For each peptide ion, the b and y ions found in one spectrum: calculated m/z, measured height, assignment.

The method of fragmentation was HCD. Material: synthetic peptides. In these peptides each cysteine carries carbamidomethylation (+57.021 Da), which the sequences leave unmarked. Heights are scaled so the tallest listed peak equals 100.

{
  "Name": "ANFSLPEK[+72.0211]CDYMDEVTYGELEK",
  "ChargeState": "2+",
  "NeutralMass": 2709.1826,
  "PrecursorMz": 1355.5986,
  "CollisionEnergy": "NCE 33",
  "ms2": {"147.113": [15, "y1"], "186.087": [100, "b2"], "276.155": [18, "y2"], "333.156": [39, "b3"], "389.239": [28, "y3"], "420.188": [36, "b4"], "518.282": [13, "y4"], "533.272": [10, "b5"], "575.304": [76, "y5"], "738.367": [49, "y6"], "839.415": [100, "y7"], "938.483": [27, "y8"], "1067.526": [34, "y9"], "1182.552": [37, "y10"], "1313.593": [25, "y11"], "1476.656": [26, "y12"], "1591.683": [22, "y13"]}
}

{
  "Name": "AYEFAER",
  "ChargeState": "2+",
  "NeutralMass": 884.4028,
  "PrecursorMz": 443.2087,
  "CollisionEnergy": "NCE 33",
  "ms2": {"175.119": [30, "y1"], "235.108": [19, "b2"], "261.637": [1, "y4^2"], "304.162": [7, "y2"], "364.150": [2, "b3"], "375.199": [20, "y3"], "522.267": [65, "y4"], "651.310": [100, "y5"], "814.373": [9, "y6"]}
}

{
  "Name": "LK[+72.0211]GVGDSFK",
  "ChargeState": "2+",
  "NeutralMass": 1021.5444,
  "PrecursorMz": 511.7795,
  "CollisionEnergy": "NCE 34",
  "ms2": {"147.113": [12, "y1"], "294.181": [10, "y2"], "314.207": [14, "b2"], "365.193": [1, "b7^2"], "371.229": [8, "b3"], "381.213": [19, "y3"], "455.237": [11, "y8^2"], "470.297": [1, "b4"], "496.240": [3, "y4"], "553.262": [21, "y5"], "652.330": [9, "y6"], "709.352": [100, "y7"], "729.378": [1, "b7"], "909.468": [30, "y8"]}
}

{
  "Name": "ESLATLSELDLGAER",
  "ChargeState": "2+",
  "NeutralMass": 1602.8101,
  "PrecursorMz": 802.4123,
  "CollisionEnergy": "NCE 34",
  "ms2": {"175.119": [19, "y1"], "217.082": [12, "b2"], "304.162": [3, "y2"], "330.166": [13, "b3"], "375.199": [3, "y3"], "401.203": [4, "b4"], "432.220": [14, "y4"], "502.251": [3, "b5"], "545.304": [41, "y5"], "660.331": [19, "y6"], "773.415": [23, "y7"], "902.458": [22, "y8"], "989.490": [100, "y9"], "1102.574": [48, "y10"], "1203.622": [59, "y11"], "1274.659": [29, "y12"], "1387.743": [3, "y13"]}
}

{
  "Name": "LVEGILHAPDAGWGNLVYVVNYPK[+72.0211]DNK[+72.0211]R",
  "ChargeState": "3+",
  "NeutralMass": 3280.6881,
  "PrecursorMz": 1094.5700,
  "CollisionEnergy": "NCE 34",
  "ms2": {"175.119": [11, "y1"], "213.160": [13, "b2"], "342.202": [3, "b3"], "375.235": [4, "y2"], "399.224": [5, "b4"], "402.714": [1, "y5^2"], "451.241": [18, "y6^2"], "489.278": [31, "y3"], "512.308": [5, "b5"], "532.772": [4, "y7^2"], "558.806": [1, "b11^2"], "587.317": [1, "b12^2"], "604.305": [10, "y4"], "625.392": [2, "b6"], "639.328": [3, "y9^2"], "680.356": [4, "b13^2"], "708.867": [10, "b14^2"], "762.451": [11, "b7"], "765.889": [17, "b15^2"], "804.421": [8, "y5"], "822.431": [29, "b16^2"], "833.488": [23, "b8"], "871.965": [3, "b17^2"], "901.474": [100, "y6"], "953.497": [1, "b18^2"], "1045.568": [5, "b10"], "1064.537": [33, "y7"], "1116.605": [7, "b11"], "1173.626": [17, "b12"], "1178.580": [56, "y8"], "1260.630": [6, "y21^2"], "1277.648": [44, "y9"], "1359.706": [9, "b13"], "1376.717": [24, "y10"], "1416.727": [5, "b14"], "1530.770": [10, "b15"], "1539.780": [34, "y11"], "1638.849": [8, "y12"], "1643.854": [5, "b16"], "1742.922": [4, "b17"], "1751.933": [1, "y13"], "1905.986": [1, "b18"]}
}

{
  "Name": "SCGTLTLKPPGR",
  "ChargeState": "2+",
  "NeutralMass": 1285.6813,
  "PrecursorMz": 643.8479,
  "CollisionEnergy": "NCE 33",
  "ms2": {"175.119": [15, "y1"], "248.070": [16, "b2"], "305.091": [5, "b3"], "329.193": [7, "y3"], "406.139": [11, "b4"], "426.246": [100, "y4"], "441.282": [4, "y8^2"], "491.806": [2, "y9^2"], "519.223": [4, "b5"], "520.317": [10, "y10^2"], "554.341": [30, "y5"], "600.332": [6, "y11^2"], "620.271": [3, "b6"], "667.425": [23, "y6"], "733.355": [4, "b7"], "768.473": [44, "y7"], "881.557": [19, "y8"], "982.604": [5, "y9"], "1039.626": [27, "y10"]}
}

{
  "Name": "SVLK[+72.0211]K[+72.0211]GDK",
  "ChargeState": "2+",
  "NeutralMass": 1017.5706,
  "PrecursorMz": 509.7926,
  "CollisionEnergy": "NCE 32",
  "ms2": {"147.113": [14, "y1"], "187.108": [58, "b2"], "262.140": [5, "y2"], "300.192": [4, "b3"], "319.161": [15, "y3"], "360.200": [3, "y5^2"], "416.742": [39, "y6^2"], "466.277": [4, "y7^2"], "500.308": [4, "b4"], "519.277": [45, "y4"], "700.424": [1, "b5"], "719.393": [50, "y5"], "832.477": [100, "y6"], "872.472": [1, "b7"], "931.546": [2, "y7"]}
}

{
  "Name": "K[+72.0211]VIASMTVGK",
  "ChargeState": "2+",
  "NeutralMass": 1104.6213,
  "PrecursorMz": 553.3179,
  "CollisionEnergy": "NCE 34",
  "ms2": {"147.113": [28, "y1"], "204.134": [32, "y2"], "300.192": [39, "b2"], "303.203": [16, "y3"], "404.250": [15, "y4"], "413.276": [10, "b3"], "484.313": [3, "b4"], "535.291": [7, "y5"], "571.345": [2, "b5"], "622.323": [26, "y6"], "693.360": [47, "y7"], "806.444": [100, "y8"], "905.512": [17, "y9"]}
}

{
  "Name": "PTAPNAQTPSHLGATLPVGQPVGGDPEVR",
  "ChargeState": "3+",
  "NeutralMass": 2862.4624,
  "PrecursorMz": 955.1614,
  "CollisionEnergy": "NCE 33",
  "ms2": {"175.119": [9, "y1"], "199.108": [11, "b2"], "270.145": [12, "b3"], "274.187": [16, "y2"], "365.180": [2, "y7^2"], "463.241": [10, "y9^2"], "500.283": [100, "y4"], "551.767": [8, "b11^2"], "552.278": [4, "b6"], "608.309": [6, "b12^2"], "615.310": [3, "y5"], "636.820": [3, "b13^2"], "653.841": [11, "y13^2"], "672.331": [9, "y6"], "672.339": [9, "b14^2"], "680.336": [3, "b7"], "722.863": [5, "b15^2"], "729.353": [16, "y7"], "779.405": [6, "b16^2"], "781.384": [5, "b8"], "828.421": [9, "y8"], "877.465": [2, "b18^2"], "925.474": [71, "y9"], "965.469": [3, "b10"], "1042.050": [3, "y21^2"], "1053.532": [7, "y10"], "1102.528": [6, "b11"], "1110.554": [31, "y11"], "1182.601": [2, "b25^2"], "1209.622": [6, "y12"], "1215.612": [3, "b12"], "1272.633": [2, "b13"], "1297.670": [10, "y26^2"], "1306.675": [72, "y13"], "1343.670": [3, "b14"], "1419.759": [7, "y14"], "1444.718": [3, "b15"], "1520.807": [4, "y15"], "1557.802": [10, "b16"], "1648.865": [7, "y17"], "1761.949": [2, "y18"]}
}

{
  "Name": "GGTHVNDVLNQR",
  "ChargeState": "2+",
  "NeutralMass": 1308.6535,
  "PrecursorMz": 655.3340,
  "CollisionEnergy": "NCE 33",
  "ms2": {"175.119": [20, "y1"], "216.098": [3, "b3"], "303.178": [7, "y2"], "353.157": [42, "b4"], "417.220": [8, "y3"], "452.225": [24, "b5"], "530.305": [12, "y4"], "547.789": [34, "y9^2"], "566.268": [3, "b6"], "598.313": [3, "y10^2"], "629.373": [33, "y5"], "681.295": [9, "b7"], "744.400": [16, "y6"], "780.363": [5, "b8"], "858.443": [100, "y7"], "893.448": [4, "b9"], "957.511": [70, "y8"], "1007.490": [1, "b10"], "1094.570": [6, "y9"]}
}

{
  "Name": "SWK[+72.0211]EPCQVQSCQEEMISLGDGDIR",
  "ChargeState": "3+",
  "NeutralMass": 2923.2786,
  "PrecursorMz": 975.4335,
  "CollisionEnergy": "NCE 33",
  "ms2": {"175.119": [53, "y1"], "288.203": [100, "y2"], "460.251": [34, "y4"], "474.235": [30, "b3"], "632.300": [35, "y6"], "832.416": [62, "y8"], "945.500": [32, "y9"], "1076.541": [18, "y10"]}
}

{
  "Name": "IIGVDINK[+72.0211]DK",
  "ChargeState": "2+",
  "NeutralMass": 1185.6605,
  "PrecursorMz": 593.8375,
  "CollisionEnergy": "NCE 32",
  "ms2": {"147.113": [11, "y1"], "227.175": [31, "b2"], "262.140": [3, "y2"], "284.197": [17, "b3"], "383.265": [1, "b4"], "452.243": [1, "y7^2"], "462.256": [9, "y3"], "480.753": [1, "y8^2"], "498.292": [2, "b5"], "576.299": [19, "y4"], "689.383": [15, "y5"], "804.410": [25, "y6"], "903.478": [7, "y7"], "960.500": [100, "y8"], "1073.584": [10, "y9"]}
}